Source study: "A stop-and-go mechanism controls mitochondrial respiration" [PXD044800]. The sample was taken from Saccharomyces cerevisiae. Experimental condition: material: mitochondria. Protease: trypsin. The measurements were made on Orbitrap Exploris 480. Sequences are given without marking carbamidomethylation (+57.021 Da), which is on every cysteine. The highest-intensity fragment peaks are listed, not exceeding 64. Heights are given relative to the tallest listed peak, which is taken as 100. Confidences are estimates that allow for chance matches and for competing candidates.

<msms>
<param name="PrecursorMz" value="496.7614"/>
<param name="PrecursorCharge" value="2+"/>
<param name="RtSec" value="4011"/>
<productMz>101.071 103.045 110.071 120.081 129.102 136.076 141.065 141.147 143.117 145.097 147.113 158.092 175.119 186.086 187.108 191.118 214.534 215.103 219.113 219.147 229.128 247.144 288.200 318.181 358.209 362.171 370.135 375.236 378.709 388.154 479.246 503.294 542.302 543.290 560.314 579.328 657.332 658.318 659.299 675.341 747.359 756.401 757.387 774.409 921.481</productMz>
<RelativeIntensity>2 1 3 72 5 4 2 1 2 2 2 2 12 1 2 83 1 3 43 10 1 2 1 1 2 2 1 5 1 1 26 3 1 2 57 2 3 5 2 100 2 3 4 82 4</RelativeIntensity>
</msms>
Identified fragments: 175.119 is y1+; 288.200 is y2+; 375.236 is y3+; 503.294 is y4+; 560.314 is y5+; 675.341 is y6+; 774.409 is y7+; 921.481 is y8+; 219.113 is b2+; 318.181 is b3+; 158.092 is y1-NH3+; 358.209 is y3-NH3+; 542.302 is y5-H2O+; 543.290 is y5-NH3+; 657.332 is y6-H2O+; 658.318 is y6-NH3+; 756.401 is y7-H2O+; 757.387 is y7-NH3+; 191.118 is a2+; 186.086 is internal-GQ; 187.108 is internal-VD-CO; 215.103 is internal-VD; 219.147 is internal-FV-CO; 247.144 is internal-FV; 362.171 is internal-FVD; 101.071 is imm. Q; 120.081 is imm. F
Best match: AFVDGQSLR (0.99)
PTMs: none
Elemental formula: C43H69N13O14
Monoisotopic mass: 991.5087 Da
Bonds covered: 8 of 8
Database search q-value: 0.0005
Protein match: Probable 2-methylcitrate dehydratase (PDH1, Q12428)
Position in protein: 229-237
Observed mass: 991.508 Da
Peptide ends: one end was not made by the enzyme